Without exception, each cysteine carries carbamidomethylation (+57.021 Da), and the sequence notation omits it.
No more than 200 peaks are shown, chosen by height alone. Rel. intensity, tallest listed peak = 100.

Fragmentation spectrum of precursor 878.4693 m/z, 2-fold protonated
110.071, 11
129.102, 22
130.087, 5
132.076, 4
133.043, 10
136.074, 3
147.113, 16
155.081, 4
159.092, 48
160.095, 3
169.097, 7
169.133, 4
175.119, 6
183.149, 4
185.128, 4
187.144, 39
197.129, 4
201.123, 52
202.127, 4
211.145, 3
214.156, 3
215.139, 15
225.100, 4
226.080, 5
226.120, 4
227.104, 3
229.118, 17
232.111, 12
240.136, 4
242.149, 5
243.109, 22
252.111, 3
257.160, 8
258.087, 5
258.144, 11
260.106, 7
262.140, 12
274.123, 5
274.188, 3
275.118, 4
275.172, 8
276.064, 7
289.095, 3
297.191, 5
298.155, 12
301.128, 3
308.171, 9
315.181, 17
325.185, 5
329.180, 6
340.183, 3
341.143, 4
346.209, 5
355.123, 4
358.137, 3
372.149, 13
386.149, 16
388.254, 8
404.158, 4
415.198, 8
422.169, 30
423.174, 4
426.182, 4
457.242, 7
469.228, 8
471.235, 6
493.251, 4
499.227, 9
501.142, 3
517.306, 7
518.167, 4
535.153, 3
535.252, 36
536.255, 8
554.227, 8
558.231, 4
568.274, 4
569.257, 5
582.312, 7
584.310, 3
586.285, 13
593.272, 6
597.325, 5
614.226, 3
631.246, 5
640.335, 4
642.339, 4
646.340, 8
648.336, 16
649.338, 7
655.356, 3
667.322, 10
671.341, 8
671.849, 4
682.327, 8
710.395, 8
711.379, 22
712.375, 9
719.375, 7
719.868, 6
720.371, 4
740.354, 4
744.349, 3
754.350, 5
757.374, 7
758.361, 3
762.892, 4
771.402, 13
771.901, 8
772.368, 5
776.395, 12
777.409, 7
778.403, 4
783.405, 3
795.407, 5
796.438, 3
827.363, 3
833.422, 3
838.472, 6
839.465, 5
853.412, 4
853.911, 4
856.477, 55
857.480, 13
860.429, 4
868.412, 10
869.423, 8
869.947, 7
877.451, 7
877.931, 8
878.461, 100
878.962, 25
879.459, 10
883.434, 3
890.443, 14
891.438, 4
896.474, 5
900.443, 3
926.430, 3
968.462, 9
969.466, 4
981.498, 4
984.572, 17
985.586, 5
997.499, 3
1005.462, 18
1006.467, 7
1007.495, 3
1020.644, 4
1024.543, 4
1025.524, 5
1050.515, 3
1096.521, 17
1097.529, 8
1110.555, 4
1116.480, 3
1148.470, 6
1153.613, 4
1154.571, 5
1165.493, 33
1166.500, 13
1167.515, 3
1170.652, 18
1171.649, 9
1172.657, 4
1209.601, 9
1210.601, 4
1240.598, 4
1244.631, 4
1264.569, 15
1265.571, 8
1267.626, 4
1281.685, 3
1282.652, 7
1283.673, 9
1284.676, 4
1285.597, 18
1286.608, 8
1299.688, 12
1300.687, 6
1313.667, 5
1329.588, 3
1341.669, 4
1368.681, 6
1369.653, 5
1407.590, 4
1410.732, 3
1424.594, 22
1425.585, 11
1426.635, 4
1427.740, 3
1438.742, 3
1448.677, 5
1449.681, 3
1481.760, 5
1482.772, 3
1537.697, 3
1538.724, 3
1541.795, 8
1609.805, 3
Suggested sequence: TINQEWKPIEELQK
Estimated confidence: firm, 99%
Lower-ranked matches: none
Molecular formula: C79H126N20O25
Share of listed intensity explained: 37%
Cleavages seen: 11 of 13
Protein: Chromosome 10 C15orf48 homolog (C10H15orf48, A5PK67)
Taxon: Bos taurus
Cleavage: one end was not made by the enzyme
Peak annotations: 147.113 (y1), 275.172 (y2), 388.254 (y3), 646.340 (y5), 856.477 (y7), 984.572 (y8), 1170.652 (y9), 1299.688 (y10), 1427.740 (y11), 1541.795 (y12), 771.402 (y12²⁺), 215.139 (b2), 329.180 (b3), 457.242 (b4), 586.285 (b5), 772.368 (b6), 997.499 (b8), 1368.681 (b11), 1481.760 (b12), 1609.805 (b13), 129.102 (y1-H2O), 130.087 (y1-NH3), 257.160 (y2-H2O), 258.144 (y2-NH3), 838.472 (y7-H2O), 1153.613 (y9-NH3), 1281.685 (y10-H2O), 1410.732 (y11-NH3), 762.892 (y12-NH3²⁺), 197.129 (b2-H2O), 568.274 (b5-H2O), 569.257 (b5-NH3), 754.350 (b6-H2O), 883.434 (b7-NH3), 187.144 (a2), 869.947 (precursor-NH3²⁺), 878.461 (precursor²⁺), 372.149 (int(NQE)), 469.228 (int(PIEE)), 558.231 (int(NQEW)), 582.312 (int(PIEEL)), 159.092 (W immonium), 160.095 (W immonium M+1), 771.901 (y12²⁺ M+1), 857.480 (y7 M+1), 878.962 (precursor²⁺ M+1), 879.459 (precursor²⁺ M+2), 1171.649 (y9 M+1), 1172.657 (y9 M+2), 1300.687 (y10 M+1), 1482.772 (b12 M+1)

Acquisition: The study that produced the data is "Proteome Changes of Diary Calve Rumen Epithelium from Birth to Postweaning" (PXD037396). The sample was obtained from Bos taurus. Proteolysis was carried out with trypsin. Fragment spectra were generated by HCD and measured on Q Exactive HF.